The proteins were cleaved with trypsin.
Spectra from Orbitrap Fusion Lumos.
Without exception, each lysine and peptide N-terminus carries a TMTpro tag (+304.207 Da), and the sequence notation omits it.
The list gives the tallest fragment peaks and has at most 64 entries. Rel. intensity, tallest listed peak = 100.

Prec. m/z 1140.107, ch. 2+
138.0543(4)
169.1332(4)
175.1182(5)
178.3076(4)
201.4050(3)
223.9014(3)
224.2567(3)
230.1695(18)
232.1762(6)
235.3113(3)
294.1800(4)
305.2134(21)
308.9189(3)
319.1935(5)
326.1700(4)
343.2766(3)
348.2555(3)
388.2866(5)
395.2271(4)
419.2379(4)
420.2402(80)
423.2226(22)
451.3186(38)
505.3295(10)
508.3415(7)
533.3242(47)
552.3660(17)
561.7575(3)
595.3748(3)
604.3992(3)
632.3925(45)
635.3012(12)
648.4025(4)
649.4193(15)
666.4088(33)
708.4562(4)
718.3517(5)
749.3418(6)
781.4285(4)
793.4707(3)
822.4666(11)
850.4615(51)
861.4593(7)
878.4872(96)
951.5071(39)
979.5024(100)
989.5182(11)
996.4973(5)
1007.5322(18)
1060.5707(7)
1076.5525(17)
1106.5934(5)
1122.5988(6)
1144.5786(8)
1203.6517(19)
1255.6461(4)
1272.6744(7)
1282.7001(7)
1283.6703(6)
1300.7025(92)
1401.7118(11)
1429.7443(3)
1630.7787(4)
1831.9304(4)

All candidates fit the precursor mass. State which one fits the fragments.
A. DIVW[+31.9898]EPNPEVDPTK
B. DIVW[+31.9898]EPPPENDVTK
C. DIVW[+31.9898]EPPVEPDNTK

The answer is C.

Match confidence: 90%
Peaks accounted for: 294.1800: internal-PPV | 305.2134: tag ion | 326.1700: internal-PVE | 420.2402: b1 | 423.2226: internal-EPPV | 451.3186: y1 | 505.3295: a2 | 533.3242: b2 | 552.3660: y2 | 604.3992: a3 | 632.3925: b3 | 635.3012: internal-PPVEPD | 648.4025: y3-H2O | 666.4088: y3 | 781.4285: y4 | 822.4666: a4 | 850.4615: b4 | 861.4593: y5-NH3 | 878.4872: y5 | 951.5071: a5 | 979.5024: b5 | 989.5182: y6-H2O | 1007.5322: y6 | 1076.5525: b6 | 1106.5934: y7 | 1203.6517: y8 | 1272.6744: b8 | 1282.7001: y9-H2O | 1283.6703: y9-NH3 | 1300.7025: y9 | 1401.7118: b9 | 1429.7443: y10 | 1630.7787: y11-NH3